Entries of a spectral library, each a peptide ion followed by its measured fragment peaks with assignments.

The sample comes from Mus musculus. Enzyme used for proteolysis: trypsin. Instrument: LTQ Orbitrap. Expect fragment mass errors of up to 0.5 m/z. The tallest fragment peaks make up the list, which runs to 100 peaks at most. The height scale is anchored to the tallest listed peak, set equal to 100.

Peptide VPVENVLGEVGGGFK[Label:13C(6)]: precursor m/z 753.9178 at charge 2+
232.2 5
252.3 5
296.3 4 b3
300.1 4 y2
315.2 22
326.4 8
367.4 4
418.2 4
424.3 14
425.3 11
426.2 4
440.2 5
471.4 18 y5
476.3 4
477.3 7
478.2 6
522.2 21 b5-NH3
523.1 4 b5-NH3 isotope
538.3 7
539.5 19 b5
545.5 6
567.3 4
569.9 10
570.5 36 y6
571.4 6 y6 isotope
593.4 4
594.8 6
618.0 9
619.2 9
621.4 13 b6-NH3
635.4 4
638.5 28 b6
642.6 17
652.6 18
657.9 4
666.4 4
668.4 7
675.2 8
687.9 4
692.4 7
695.9 14
697.0 10
699.5 10 y7
701.5 5
704.5 79 y14++
717.7 4
718.6 4
719.6 6
723.7 7
725.2 4
732.0 20
734.3 19 b7-NH3
735.5 30
736.7 4
744.3 36
745.0 24 precursor-H2O++
745.7 4
756.6 7 y8
771.5 12
791.4 5 b8-NH3
848.3 5
864.4 10
869.5 100 y9
873.9 5
884.7 12
909.6 5
918.6 6
920.1 4
935.7 4
937.5 10 b9
940.9 5
941.6 21
950.6 4 y10-H2O
968.6 20 y10
1001.5 5
1016.9 9
1017.8 13
1018.9 6
1020.0 6
1028.6 31
1029.6 5
1036.6 12 b10
1064.6 7 y11-H2O
1082.6 50 y11
1089.0 11
1139.4 7
1158.6 4
1191.7 56
1192.6 6
1194.8 5
1210.8 6
1211.7 37 y12
1236.8 5
1254.5 10
1257.8 4
1304.9 9
1309.6 5
1310.6 19 y13
1336.6 5 b14-H2O
1354.7 5 b14
Estimated confidence: firm, 99%